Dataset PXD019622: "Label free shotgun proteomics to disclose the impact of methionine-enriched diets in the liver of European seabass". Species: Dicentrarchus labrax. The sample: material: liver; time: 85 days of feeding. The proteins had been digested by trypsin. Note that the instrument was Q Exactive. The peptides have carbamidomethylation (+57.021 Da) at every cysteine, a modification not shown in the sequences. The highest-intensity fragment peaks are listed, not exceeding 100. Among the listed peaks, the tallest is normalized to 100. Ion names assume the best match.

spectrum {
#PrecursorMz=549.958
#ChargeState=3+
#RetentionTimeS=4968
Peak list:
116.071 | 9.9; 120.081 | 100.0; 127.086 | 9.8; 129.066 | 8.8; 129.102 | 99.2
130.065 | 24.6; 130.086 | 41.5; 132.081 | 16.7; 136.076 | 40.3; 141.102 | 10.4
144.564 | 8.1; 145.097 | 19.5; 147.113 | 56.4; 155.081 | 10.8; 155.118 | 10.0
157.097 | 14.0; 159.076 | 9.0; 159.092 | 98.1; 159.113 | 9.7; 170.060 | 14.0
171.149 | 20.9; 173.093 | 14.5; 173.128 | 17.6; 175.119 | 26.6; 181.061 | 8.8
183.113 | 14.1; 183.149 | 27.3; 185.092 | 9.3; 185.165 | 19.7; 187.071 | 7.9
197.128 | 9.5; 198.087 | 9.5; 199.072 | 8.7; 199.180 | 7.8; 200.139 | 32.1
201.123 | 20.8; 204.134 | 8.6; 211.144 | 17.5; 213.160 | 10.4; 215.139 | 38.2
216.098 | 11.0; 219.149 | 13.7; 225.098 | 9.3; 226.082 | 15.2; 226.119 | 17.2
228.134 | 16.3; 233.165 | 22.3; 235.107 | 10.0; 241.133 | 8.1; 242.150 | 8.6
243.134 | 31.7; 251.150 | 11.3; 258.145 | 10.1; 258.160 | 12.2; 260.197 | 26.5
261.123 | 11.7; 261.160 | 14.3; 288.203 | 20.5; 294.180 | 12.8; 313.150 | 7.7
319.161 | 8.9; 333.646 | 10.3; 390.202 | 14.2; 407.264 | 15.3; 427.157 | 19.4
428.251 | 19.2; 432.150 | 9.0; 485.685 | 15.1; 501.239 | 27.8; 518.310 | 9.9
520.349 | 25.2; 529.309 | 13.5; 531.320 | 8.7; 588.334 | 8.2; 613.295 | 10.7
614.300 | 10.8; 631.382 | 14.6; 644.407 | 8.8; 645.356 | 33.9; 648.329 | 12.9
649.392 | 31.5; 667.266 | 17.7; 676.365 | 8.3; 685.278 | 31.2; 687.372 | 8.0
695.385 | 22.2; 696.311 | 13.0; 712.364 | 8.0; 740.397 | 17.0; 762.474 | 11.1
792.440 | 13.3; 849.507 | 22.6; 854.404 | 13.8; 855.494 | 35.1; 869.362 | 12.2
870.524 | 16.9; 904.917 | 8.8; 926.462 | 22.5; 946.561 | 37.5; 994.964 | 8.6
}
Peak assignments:
m/z 120.081: imm(F)
m/z 129.102: y1-H2O
m/z 130.086: y1-NH3
m/z 147.113: y1
m/z 204.134: y3 2+
m/z 225.098: b2-H2O
m/z 226.082: b2-NH3
m/z 260.197: y2
m/z 390.202: internal ELF
m/z 407.264: y3
m/z 427.157: b4-H2O
m/z 520.349: y4
m/z 631.382: y5-H2O
m/z 649.392: y5
m/z 685.278: b6-NH3
m/z 687.372: internal PSIELF
m/z 762.474: y6
m/z 849.507: y7
m/z 869.362: b8-NH3
m/z 946.561: y8
Matches: {"QNSDKEPSIELFIK": "99%"}
PTMs: none; Formula: C73H118N18O25; Share of listed intensity explained: 32%; Bond coverage: 8 of 13; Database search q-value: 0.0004; Protein match: Chloride intracellular channel protein (clic2, A0A8P4K2T4); Precursor neutral mass: 1646.852 Da; Residues whose order the peaks leave open: Q1-E6